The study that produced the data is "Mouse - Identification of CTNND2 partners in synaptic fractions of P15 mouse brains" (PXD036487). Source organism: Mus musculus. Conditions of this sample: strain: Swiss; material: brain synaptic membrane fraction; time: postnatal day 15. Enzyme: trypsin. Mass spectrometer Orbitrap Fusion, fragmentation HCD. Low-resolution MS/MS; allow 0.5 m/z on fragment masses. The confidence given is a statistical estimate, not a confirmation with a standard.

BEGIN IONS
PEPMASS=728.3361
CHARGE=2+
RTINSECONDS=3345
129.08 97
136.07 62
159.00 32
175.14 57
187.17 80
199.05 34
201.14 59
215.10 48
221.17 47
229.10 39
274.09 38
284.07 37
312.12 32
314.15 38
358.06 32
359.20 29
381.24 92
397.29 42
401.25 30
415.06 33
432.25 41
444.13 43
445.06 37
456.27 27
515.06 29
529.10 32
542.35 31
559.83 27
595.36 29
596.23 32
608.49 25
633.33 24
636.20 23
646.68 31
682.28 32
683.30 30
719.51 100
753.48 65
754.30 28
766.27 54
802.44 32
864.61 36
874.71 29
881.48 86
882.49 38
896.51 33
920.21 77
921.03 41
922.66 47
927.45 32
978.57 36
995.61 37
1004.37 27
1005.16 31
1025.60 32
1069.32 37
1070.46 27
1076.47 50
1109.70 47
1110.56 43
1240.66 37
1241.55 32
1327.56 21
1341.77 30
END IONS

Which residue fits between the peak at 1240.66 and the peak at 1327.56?
Taking the difference yields 86.90, in agreement with serine (S), residue mass 87.03.

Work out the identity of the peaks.
175.14 -> y1 +R | 432.25 -> y3 +WA | 595.36 -> y4 +Y | 682.28 -> y5 +S | 753.48 -> y6 +A | 881.48 -> y7 +Q | 1109.70 -> y9 +DI | 1240.66 -> y10 +M | 1327.56 -> y11 +S | 719.51 -> precursor-H2O++ | 136.07 -> imm. Y | 159.00 -> imm. W | 754.30 -> y6 isotope | 882.49 -> y7 isotope | 1241.55 -> y10 isotope

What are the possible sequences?
* QSMDIQASYWAR: 0.99

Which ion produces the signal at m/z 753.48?
The peak at m/z 753.48 is assigned to y6, which represents the last 6 residues (ASYWAR), charge 1+.

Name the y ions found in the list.
y1, y3, y4, y5, y6, y7, y9, y10 and y11.

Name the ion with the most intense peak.
The signal at m/z 719.51 corresponds to precursor-H2O++, namely the whole peptide after loss of water.

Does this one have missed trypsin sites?
Zero missed sites.